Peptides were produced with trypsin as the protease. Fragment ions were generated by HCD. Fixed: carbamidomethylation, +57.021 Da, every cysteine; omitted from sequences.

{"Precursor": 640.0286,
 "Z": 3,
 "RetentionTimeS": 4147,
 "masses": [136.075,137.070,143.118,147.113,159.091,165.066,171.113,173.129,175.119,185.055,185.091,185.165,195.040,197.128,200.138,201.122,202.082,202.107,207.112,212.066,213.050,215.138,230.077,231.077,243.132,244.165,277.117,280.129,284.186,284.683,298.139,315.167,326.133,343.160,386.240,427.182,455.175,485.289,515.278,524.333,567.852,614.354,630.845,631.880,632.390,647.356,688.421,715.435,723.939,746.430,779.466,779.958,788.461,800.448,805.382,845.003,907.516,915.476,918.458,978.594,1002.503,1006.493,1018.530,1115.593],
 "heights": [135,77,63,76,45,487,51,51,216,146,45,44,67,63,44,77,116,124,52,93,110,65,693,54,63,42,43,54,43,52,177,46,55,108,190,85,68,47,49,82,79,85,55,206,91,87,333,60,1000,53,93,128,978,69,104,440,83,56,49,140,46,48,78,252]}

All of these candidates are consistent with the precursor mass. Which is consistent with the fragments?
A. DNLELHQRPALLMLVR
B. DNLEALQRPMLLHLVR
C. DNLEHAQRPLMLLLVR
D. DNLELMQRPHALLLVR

B, DNLEALQRPMLLHLVR. How many b and y ions match? 7 for A, 11 for B, 6 for C and 6 for D.

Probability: 0.99
Matched peaks:
y12++	723.939
y13++	788.461
b2	230.077
y14++	845.003
y11++	688.421
y1	175.119
y10++	631.880
y8	978.594
a2	202.082
b2-NH3	213.050
b3	343.160
b2-H2O	212.066
y4	524.333
y9++	567.852
b4-NH3	455.175
int(LE-CO)	215.138
int(LE)	243.132
b3-NH3	326.133
a3	315.167